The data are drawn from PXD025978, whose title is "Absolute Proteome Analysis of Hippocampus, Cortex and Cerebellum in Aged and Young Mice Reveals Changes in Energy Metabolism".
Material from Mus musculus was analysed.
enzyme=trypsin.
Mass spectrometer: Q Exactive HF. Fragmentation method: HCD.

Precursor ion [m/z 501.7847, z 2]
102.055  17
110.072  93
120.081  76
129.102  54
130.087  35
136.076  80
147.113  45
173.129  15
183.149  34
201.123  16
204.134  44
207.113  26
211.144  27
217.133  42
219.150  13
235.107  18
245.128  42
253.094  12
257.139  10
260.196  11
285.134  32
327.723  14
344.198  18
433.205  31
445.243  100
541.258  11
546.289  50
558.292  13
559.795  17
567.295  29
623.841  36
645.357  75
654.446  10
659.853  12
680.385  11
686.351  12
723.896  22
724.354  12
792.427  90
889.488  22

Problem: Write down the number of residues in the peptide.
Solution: 9 residues in total.

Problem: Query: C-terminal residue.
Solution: The residue is lysine (K).

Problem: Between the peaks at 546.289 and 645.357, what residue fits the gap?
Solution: The gap is 99.068, which matches valine (V), residue mass 99.068.

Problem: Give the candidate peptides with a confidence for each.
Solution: {"LPFVINDGK": "99%"}

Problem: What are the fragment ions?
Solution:
y1: 147.113
y2: 204.134
y4: 433.205
y5: 546.289
y6: 645.357
y7: 792.427
y8^2: 445.243
b2: 211.144
y1-18: 129.102
y1-17: 130.087
a2: 183.149
int. PF-28: 217.133
int. PF: 245.128
int. PFV: 344.198
int. PFVIND: 686.351
imm. F: 120.081

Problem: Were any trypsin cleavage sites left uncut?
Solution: No site was missed.

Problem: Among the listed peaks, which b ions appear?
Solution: b2.

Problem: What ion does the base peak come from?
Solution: The annotation at m/z 445.243 is y8^2, which stands for the last 8 residues (PFVINDGK), charge 2+.